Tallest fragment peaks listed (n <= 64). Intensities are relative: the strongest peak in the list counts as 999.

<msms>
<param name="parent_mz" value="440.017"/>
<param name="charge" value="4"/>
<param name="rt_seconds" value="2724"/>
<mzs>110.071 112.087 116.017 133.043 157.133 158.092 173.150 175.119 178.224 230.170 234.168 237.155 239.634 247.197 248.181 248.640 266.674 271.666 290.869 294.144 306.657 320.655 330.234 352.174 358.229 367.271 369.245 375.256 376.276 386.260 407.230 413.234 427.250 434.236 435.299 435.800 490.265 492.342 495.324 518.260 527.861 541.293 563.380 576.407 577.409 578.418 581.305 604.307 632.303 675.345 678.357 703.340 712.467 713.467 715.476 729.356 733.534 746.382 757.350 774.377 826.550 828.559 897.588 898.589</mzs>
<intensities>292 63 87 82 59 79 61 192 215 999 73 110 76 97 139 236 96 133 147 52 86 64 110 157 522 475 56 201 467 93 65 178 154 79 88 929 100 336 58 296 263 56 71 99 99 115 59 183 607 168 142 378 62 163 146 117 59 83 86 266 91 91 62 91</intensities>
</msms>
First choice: (+229.16)-QC(+57.02)NAAIHK(+229.16)K(+229.16) - 99%
Chemical formula: C68[13C]12H136N19[15N]3O19S
Explained intensity: 61%
Cleavages seen: 8 of 8
Measured neutral mass: 1756.039 Da
Residues whose order the peaks leave open: none
Marked peaks:
- 110.071: imm. H
- 133.043: imm. C(cam)
- 230.170: whole tag
- 290.869: y(3)^3+
- 330.234: a(1)
- 358.229: b(1)
- 367.271: y(2)^2+
- 376.276: y(1)
- 435.800: y(3)^2+
- 490.265: a(2)
- 492.342: y(4)^2+
- 495.324: int HK(+229.16)
- 518.260: b(2)
- 527.861: y(5)^2+
- 563.380: y(6)^2+
- 604.307: a(3)
- 632.303: b(3)
- 675.345: a(4)
- 703.340: b(4)
- 733.534: y(2)
- 746.382: a(5)
- 757.350: b(5)-17
- 774.377: b(5)

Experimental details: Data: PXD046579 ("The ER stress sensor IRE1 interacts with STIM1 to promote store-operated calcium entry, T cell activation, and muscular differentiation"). This sample is of Mus musculus origin. The sample: strain: mouse embryonic fibroblasts; material: cells; medium: 25 mM glucose medium; extract: Fe-NTA phosphopeptide enrichment; mixed genotypes: IRE1 knockout and IRE1 knockout with IRE1-HA re-expression. Enzyme: trypsin. Fragment spectra were generated by HCD and measured on Orbitrap Fusion Lumos.